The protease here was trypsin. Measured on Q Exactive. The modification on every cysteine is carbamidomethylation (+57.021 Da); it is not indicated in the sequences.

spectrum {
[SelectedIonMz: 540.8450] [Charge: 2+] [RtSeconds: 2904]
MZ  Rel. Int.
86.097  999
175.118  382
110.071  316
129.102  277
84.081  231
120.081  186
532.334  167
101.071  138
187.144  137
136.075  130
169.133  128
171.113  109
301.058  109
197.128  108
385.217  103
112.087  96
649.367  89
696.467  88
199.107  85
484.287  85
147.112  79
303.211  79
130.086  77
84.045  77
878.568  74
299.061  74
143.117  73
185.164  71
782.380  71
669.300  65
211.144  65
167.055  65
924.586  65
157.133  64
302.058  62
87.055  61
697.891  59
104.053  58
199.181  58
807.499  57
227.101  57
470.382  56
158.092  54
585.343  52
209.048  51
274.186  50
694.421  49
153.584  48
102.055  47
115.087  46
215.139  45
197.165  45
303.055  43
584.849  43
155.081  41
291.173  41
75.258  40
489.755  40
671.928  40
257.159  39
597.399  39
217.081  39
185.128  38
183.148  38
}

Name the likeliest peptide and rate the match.
RLDVPLIVR, 0.99

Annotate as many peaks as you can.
[(86.097, "Imm-L/I"), (175.118, "y1"), (532.334, "parent-NH3++"), (385.217, "b3"), (112.087, "Imm-R-NH3"), (696.467, "y6"), (484.287, "b4"), (924.586, "y8"), (807.499, "b7"), (158.092, "y1-NH3"), (274.186, "y2"), (694.421, "b6"), (291.173, "b5++"), (257.159, "y2-NH3"), (597.399, "y5")]

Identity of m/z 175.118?
m/z 175.118 is assigned as y1, that is, the last residue (R), charge 1+.